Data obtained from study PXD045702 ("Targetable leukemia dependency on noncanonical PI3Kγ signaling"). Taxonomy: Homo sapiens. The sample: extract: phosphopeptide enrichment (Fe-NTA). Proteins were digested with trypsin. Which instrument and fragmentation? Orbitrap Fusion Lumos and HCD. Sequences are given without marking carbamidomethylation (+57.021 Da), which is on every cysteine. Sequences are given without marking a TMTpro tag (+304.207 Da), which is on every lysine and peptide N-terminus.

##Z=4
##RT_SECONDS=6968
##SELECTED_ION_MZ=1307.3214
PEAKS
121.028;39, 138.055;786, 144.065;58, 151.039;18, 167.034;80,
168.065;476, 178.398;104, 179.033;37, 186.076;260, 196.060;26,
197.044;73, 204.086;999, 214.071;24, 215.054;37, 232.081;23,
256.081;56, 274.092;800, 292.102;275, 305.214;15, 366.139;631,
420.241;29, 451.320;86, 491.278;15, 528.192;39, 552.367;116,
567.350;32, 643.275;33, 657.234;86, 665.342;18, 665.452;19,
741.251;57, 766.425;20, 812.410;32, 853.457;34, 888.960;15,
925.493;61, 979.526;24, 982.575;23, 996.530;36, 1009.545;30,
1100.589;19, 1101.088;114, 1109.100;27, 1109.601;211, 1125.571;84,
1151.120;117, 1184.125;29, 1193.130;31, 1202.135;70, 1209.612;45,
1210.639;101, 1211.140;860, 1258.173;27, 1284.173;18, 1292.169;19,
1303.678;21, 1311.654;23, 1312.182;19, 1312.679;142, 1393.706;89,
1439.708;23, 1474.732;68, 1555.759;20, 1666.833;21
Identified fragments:
| m/z | ion |
|---|---|
| 138.055 | HexNAc fragment |
| 144.065 | HexNAc fragment |
| 168.065 | HexNAc-2H2O |
| 186.076 | HexNAc-H2O |
| 204.086 | HexNAc |
| 274.092 | NeuAc-H2O |
| 292.102 | NeuAc |
| 305.214 | intact tag |
| 366.139 | HexHexNAc |
| 420.241 | b1 |
| 451.320 | y1 |
| 491.278 | b2 |
| 528.192 | Hex2HexNAc |
| 552.367 | y2 |
| 657.234 | HexHexNAcNeuAc |
| 665.342 | b4 |
| 665.452 | y3 |
| 812.410 | b5 |
| 925.493 | b6 |
| 996.530 | b7 |
| 1109.601 | Y0++ |
| 1125.571 | b8 |
| 1211.140 | Y1++ |
| 1284.173 | Y1+Fuc++ |
| 1311.654 | b9 |
| 1312.679 | Y2++ |
| 1393.706 | Y3++ |
| 1439.708 | b10 |
| 1474.732 | Y4++ |
| 1555.759 | Y5++ |
| 1666.833 | b12 |
Candidates:
1. DASSFLAEWQN[+3007.0580]ITK selected as M+1 | 90%
Monoisotopic mass: 5224.2506 Da; Cleavages seen: 12 of 13; Species: Homo sapiens; Neutral mass: 5225.256 Da (M+1 peak); Residues whose order the peaks leave open: none